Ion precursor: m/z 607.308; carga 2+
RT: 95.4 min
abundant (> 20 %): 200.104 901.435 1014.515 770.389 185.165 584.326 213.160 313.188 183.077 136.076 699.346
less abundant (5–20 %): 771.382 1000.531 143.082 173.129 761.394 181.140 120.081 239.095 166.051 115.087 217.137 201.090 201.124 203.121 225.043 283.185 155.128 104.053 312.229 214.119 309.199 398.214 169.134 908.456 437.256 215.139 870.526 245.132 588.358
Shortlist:
  AQLMADFQAGR(+6.02) (confidence 0.99)
PTMs: a heavy SILAC label on R11
Share of listed intensity explained: 59%
Bond coverage: 7 of 10
Organism: Homo sapiens
Observed mass: 1212.601 Da
Peaks accounted for: 200.104 is b2, 901.435 is y8, 1014.515 is y9, 770.389 is y7, 584.326 is y5, 313.188 is b3, 183.077 is b2-NH3, 181.140 is y1, 120.081 is Imm-F, 217.137 is int LM-CO, 104.053 is Imm-M, 309.199 is y3, 437.256 is y4, 245.132 is int LM

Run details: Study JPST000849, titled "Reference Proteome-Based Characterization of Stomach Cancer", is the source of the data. The sample originates from Homo sapiens. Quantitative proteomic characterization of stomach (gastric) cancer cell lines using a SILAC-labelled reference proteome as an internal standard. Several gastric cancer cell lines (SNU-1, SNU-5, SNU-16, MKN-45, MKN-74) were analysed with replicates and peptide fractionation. Recorded for this sample: strain: MKN-74; material: cells; health: stomach cancer; fraction: fraction 7. Enzymatic digestion was performed using trypsin. Recorded with HCD fragmentation (instrument: Q Exactive).